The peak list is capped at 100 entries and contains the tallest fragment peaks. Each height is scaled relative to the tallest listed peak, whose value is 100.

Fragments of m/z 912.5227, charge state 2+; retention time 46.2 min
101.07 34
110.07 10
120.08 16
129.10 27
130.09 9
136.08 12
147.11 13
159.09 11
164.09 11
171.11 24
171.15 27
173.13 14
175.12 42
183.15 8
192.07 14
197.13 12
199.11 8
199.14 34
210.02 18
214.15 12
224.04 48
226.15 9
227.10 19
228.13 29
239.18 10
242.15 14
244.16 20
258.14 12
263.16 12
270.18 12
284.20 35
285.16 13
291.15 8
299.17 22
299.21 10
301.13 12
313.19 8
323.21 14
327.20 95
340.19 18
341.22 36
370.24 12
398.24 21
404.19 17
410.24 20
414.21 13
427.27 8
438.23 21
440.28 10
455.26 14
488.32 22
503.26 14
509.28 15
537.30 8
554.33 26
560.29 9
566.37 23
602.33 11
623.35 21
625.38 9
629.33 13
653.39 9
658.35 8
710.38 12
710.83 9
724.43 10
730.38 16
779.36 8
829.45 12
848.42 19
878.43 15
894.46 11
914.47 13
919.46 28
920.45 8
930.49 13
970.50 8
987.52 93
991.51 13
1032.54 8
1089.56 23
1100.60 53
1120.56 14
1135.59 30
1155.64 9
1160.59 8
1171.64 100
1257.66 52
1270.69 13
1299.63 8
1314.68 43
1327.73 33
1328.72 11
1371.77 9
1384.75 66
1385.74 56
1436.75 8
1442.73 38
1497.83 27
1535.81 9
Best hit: VVQLGGVALGTVQVVNDR (0.99)
Modified residues: none; Chemical formula: C79H138N24O25; Error: +2.4 ppm; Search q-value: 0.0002; Precursor neutral mass: 1823.031 Da
Fragment ions: 101.07 immonium Q | 171.15 a2 | 175.12 y1 | 199.14 b2 | 228.13 int(LGG) | 242.15 int(ALG) | 258.14 int(GTV) | 284.20 int(VAL) | 285.16 int(GGVA) | 299.17 int(QLG) | 299.21 a3 | 313.19 int(VVN) | 327.20 b3 | 341.22 int(VQL) | 398.24 int(VQLG) | 404.19 y3 | 440.28 b4 | 503.26 y4 | 537.30 b6-NH3 | 554.33 b6 | 602.33 y5 | 653.39 b7 | 724.43 b8 | 730.38 y6 | 829.45 y7 | 930.49 y8 | 970.50 y9-NH3 | 987.52 y9 | 1100.60 y10 | 1171.64 y11 | 1270.69 y12 | 1327.73 y13 | 1384.75 y14 | 1497.83 y15

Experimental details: The proteins had been digested by trypsin. Note that the instrument was Q Exactive HF.